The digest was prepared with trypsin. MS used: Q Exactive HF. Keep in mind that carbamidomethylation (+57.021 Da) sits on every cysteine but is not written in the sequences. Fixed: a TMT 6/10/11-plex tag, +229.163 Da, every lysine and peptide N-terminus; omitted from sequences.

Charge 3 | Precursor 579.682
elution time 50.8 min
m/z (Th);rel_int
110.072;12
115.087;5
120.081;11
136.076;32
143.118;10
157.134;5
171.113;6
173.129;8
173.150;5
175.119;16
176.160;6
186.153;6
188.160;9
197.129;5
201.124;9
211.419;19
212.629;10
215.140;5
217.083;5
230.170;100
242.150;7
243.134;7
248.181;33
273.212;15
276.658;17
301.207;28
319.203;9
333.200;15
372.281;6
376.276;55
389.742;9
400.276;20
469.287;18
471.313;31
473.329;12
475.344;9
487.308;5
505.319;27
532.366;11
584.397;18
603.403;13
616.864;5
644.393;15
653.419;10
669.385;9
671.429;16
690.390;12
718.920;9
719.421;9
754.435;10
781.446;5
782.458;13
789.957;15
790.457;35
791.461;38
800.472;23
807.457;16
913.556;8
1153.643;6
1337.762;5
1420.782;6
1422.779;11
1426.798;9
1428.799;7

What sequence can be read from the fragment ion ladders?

The precursor sits at m/z 579.682 with charge 3+, so the neutral mass is 1736.024 Da.

y ladder from the C-terminus, baseline water + proton = 19.018:
y1 376.276: +357.258 = K(+229.16)
y2 505.319: +129.043 = E
y? 1153.643: +648.324 = an unread stretch
y? 1337.762: +184.119 = maybe A + L/I; order not shown
Gap between the last y ion and the whole peptide (MH+): 399.27 = maybe A + V, or G + L/I, after taking off the terminal +229.16; order not shown

b series from the N-terminal end, starting value H+ (1.007):
b1 301.207: +300.200 = A with the terminal +229.16
b2 400.276: +99.069 = V
b3 471.313: +71.037 = A
b4 584.397: +113.084 = L/I
b5 671.429: +87.032 = S
b6 800.472: +129.043 = E
b7 913.556: +113.084 = L/I

Between the cleavages of b 913.556 and y 505.319, by the precursor mass: 319.16 = maybe R + Y; order not shown

So far the sequence reads AVALSEL<gap 319.16>EK, with masses in place of the unread parts. L stands for leucine or isoleucine, which have the same mass.

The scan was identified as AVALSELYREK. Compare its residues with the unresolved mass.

The gap of 319.16 is YR, calculated 319.164.
Peptide mass: 1736.024 Da (calculated).

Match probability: 0.99
Annotation:
imm Y: 136.076
int(VA-CO): 143.118
int(VA): 171.113
int(LS-CO): 173.129
int(LS): 201.124
int(EL-CO): 215.140
int(SE): 217.083
cleaved tag: 230.170
int(EL): 243.134
a1: 273.212
b1: 301.207
a2: 372.281
y1: 376.276
b2: 400.276
y5++: 469.287
b3: 471.313
y2-H2O: 487.308
y2: 505.319
b4: 584.397
b9++: 616.864
y3-NH3: 644.393
b5-H2O: 653.419
y9++: 669.385
b5: 671.429
y10++: 718.920
y10++ isotope: 719.421
b6-H2O: 782.458
b6: 800.472
y4-NH3: 807.457
b7: 913.556
y7: 1153.643
y9: 1337.762